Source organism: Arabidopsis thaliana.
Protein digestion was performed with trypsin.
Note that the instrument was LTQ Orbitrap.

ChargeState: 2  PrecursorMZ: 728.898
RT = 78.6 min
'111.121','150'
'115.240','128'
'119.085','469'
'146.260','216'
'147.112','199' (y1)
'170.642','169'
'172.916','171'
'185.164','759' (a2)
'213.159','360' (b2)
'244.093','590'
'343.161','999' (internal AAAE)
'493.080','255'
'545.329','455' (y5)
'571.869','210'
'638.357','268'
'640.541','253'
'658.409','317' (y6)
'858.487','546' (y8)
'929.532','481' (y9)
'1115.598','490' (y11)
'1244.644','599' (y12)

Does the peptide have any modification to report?
No.

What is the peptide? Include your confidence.
#1 IVEDAAAELPTSLK, 99%

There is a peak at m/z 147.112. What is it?
m/z: 147.112 | Ion: y1 | Description: the last residue (K), charge 1+

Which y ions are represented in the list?
y1, y5, y6, y8, y9, y11 and y12.

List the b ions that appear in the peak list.
b2.